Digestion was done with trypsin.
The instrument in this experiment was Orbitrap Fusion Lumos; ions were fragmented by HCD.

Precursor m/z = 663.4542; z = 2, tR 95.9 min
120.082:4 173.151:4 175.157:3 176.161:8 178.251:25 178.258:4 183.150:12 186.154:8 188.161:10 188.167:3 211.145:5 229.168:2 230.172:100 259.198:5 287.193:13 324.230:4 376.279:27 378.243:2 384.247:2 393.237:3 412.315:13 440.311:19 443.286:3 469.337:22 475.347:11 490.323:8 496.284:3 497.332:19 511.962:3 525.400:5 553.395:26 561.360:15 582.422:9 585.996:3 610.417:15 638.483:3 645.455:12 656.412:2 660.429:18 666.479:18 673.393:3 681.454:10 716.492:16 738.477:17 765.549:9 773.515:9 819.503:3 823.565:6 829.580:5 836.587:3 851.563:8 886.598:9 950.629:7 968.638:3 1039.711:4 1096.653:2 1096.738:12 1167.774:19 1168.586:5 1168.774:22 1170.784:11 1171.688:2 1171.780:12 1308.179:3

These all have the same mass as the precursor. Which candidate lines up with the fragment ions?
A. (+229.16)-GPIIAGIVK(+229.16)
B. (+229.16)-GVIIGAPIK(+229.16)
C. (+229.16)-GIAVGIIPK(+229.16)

(+229.16)-GPIIAGIVK(+229.16), listed as A.

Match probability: 99%
Annotated peaks:
cleaved tag: 230.172
a1: 259.198
b1: 287.193
int. PII: 324.230
y1: 376.279
b2: 384.247
a3: 469.337
y2: 475.347
b3: 497.332
a4: 582.422
b4: 610.417
y4: 645.455
b5: 681.454
y5: 716.492
b6: 738.477
a7: 823.565
y6: 829.580
b7: 851.563
b8: 950.629
y8: 1039.711